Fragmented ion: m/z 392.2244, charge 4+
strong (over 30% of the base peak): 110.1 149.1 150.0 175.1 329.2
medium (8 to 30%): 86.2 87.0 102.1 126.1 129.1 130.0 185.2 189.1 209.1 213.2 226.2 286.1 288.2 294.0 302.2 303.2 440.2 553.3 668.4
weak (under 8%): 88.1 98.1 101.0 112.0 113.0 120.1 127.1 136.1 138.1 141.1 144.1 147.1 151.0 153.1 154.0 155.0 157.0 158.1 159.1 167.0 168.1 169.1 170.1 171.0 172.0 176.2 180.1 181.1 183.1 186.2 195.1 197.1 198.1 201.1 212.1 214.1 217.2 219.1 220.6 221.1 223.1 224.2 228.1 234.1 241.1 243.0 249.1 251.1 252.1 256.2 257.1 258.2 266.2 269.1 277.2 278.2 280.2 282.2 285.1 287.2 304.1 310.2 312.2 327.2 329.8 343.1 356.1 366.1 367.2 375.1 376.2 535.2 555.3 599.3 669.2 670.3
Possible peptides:
  SENKLNVIDLHKR	95%
Modifications: none
Error: -0.0 ppm
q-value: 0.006
Source protein: Histidine/lysine/arginine/ornithine transport ATP-binding protein HisP (hisP, P07109)
Neutral mass: 1564.868 Da
Peak assignments: 86.2 L/I immonium, 110.1 H immonium, 175.1 y(1), 189.1 a(2), 286.1 y(2)-NH3, 303.2 y(2), 440.2 y(3), 553.3 y(4), 668.4 y(5), 669.2 y(5) isotope

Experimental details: The sample derives from Escherichia coli. Sample details: material: cells. The digestion used trypsin. Instrument: Orbitrap Fusion Lumos. Fragment tolerance: 0.5 m/z.